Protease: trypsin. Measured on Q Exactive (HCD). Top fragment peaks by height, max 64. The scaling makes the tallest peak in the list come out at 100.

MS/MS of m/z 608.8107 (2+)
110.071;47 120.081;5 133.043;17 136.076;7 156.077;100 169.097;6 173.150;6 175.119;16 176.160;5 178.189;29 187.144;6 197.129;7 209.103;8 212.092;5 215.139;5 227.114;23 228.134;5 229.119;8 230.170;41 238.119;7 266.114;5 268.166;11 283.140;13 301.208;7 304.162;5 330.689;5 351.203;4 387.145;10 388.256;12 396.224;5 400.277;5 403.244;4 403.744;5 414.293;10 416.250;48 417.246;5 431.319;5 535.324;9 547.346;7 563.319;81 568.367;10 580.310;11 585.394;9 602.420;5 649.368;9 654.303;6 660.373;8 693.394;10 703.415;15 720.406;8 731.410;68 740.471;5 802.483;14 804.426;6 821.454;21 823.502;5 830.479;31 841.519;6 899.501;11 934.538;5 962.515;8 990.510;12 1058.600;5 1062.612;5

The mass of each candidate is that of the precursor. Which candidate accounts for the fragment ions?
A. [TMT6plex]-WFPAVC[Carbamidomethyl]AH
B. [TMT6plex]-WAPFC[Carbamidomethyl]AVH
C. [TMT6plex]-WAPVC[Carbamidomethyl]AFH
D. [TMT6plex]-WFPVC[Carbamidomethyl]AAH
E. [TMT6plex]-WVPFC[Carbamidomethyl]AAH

Option A: [TMT6plex]-WFPAVC[Carbamidomethyl]AH. How many b and y ions match? 10 for A, 3 for B, 2 for C, 7 for D and 4 for E.

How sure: confident, 99%
Fragment annotation: y1 at 156.077; y2 at 227.114; y3 at 387.145; y6 at 654.303; b1 at 416.250; b2 at 563.319; b3 at 660.373; b4 at 731.410; b5 at 830.479; b6 at 990.510; y2-H2O at 209.103; a1 at 388.256; a2 at 535.324; a4 at 703.415; a5 at 802.483; a6 at 962.515; int(PA) at 169.097; int(PAV) at 268.166; immonium H at 110.071; immonium F at 120.081; immonium C(cam) at 133.043; cleaved tag at 230.170